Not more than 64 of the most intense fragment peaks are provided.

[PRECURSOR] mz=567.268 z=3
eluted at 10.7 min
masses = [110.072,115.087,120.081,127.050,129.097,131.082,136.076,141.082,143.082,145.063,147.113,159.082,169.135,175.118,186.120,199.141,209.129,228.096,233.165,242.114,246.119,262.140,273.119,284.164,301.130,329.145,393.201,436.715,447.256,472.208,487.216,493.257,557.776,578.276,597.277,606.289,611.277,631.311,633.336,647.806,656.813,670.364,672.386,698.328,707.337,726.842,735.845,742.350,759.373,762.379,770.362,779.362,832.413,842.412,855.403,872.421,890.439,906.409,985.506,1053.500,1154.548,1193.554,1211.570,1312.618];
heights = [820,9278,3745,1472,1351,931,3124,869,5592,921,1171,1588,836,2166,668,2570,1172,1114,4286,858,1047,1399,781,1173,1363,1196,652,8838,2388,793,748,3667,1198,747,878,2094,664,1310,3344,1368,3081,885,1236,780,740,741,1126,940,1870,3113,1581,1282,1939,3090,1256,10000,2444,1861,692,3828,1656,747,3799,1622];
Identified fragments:
y1+ 147.113
y2+ 262.140
y3+ 447.256
y4+ 633.336
y5+ 762.379
y6+ 890.439
y7+ 1053.500
y8+ 1154.548
y9+ 1211.570
y9++ 606.289
y10+ 1312.618
y10++ 656.813
y11++ 707.337
y12++ 735.845
y13++ 779.362
b2+ 143.082
y6-H2O+ 872.421
y6-H2O++ 436.715
y9-H2O+ 1193.554
y10-H2O++ 647.806
y11-H2O++ 698.328
y12-H2O++ 726.842
y13-H2O++ 770.362
a2+ 115.087
int(SG-H2O) 127.050
int(SG) 145.063
Imm-Y 136.076
Putative peptide: AASGTTGTYQEWK[Carbamidomethyl]DK, probability 90%
Modified residues: carbamidomethylation on K13
Elemental formula: C73H110N20O27
Monoisotopic mass: 1698.7849 Da
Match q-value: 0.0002
Neutral mass: 1698.782 Da
Order not shown by the fragments: none

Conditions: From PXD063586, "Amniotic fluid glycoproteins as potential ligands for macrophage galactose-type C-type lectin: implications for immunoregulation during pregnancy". The sample material stems from Homo sapiens. Experimental condition: material: amniotic fluid. Protease: trypsin. MS instrument: Orbitrap Exploris 480.